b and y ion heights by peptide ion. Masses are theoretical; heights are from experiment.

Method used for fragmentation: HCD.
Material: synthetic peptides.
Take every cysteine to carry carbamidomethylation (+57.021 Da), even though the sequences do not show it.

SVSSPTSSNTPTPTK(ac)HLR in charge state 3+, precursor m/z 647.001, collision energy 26
175.12 10 y1
187.11 260 b2
274.14 60 b3
361.17 10 b4
397.24 20 y6(2+)
425.26 10 y3
496.29 30 y8(2+)
647.35 410 y11(2+)
690.87 70 y12(2+)
741.39 60 y13(2+)
789.92 759 y14(2+)
793.47 100 y6
833.43 180 y15(2+)
876.95 999 y16(2+)
991.57 170 y8
1092.62 30 y9

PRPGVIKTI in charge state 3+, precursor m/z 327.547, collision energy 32
132.10 190 y1
204.62 100 b4(2+)
233.15 180 y2
254.16 999 b2
361.24 250 y3
364.24 30 y7(2+)
408.24 929 b4
425.27 60 b8(2+)
442.29 40 y8(2+)
474.33 50 y4
507.30 609 b5
620.39 270 b6
748.48 40 b7

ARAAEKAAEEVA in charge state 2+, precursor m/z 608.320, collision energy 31
189.12 110 y2
228.15 50 b2
299.18 20 b3
314.18 20 b6(2+)
318.17 30 y3
349.70 60 b7(2+)
370.22 50 b4
385.22 80 b8(2+)
447.21 30 y4
449.74 250 b9(2+)
499.26 290 b5
514.26 869 b10(2+)
563.80 999 b11(2+)
572.80 90 y11(2+)
627.36 170 b6
698.39 160 b7
717.38 20 y7
769.43 160 b8
898.47 190 b9
988.49 20 y10
1027.52 130 b10

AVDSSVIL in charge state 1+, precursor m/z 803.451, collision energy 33
171.11 574 b2
245.19 255 y2
286.14 914 b3
373.17 446 b4
460.20 999 b5
559.27 489 b6
672.36 85 b7